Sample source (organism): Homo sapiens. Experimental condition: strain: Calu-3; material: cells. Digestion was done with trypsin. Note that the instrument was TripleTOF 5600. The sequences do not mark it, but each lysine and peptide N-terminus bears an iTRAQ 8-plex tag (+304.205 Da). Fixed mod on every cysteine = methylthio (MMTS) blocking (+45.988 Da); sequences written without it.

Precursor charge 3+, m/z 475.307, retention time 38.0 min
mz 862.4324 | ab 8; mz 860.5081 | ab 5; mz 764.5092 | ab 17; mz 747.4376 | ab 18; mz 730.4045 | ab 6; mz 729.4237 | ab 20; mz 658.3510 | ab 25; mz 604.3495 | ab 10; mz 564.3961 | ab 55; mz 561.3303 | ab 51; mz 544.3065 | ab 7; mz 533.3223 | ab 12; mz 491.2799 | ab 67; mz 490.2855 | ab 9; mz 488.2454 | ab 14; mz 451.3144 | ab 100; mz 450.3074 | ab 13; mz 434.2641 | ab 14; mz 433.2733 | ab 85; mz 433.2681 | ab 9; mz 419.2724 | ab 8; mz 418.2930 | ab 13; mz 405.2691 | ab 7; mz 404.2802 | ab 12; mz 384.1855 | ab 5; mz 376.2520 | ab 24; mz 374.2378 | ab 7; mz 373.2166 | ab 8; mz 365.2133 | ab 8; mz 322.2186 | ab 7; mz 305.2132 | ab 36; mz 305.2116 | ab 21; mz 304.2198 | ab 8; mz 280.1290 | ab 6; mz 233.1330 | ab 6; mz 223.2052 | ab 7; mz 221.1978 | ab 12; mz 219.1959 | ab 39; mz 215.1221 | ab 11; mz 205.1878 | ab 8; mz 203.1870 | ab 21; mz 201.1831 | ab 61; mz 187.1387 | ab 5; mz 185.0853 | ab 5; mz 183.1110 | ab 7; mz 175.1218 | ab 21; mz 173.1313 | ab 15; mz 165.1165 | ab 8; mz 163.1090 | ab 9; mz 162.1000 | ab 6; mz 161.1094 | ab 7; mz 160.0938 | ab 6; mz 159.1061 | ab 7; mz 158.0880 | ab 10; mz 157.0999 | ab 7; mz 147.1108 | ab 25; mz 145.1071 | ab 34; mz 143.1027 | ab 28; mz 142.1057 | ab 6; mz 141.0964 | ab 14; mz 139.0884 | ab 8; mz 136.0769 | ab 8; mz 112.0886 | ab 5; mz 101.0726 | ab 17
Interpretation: QQVSLLK, confident
Modifications: only the fixed ones | Molecular formula: C50[13C]14H114N16[15N]2O17 | Calculated mass: 1422.9020 Da | Matched intensity: 35% | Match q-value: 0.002 | Protein match: Aminoacyl tRNA synthase complex-interacting multifunctional protein 1 (AIMP1, Q12904) | Organism: Homo sapiens | Measured neutral mass: 1422.899 Da
Annotated peaks:
cleaved tag: 305.2116
a1: 405.2691
b1: 433.2733
y1: 451.3144
a2: 533.3223
b2-NH3: 544.3065
b2: 561.3303
y2: 564.3961
b4-H2O: 729.4237
b4-NH3: 730.4045
b4: 747.4376
y4: 764.5092
b5: 860.5081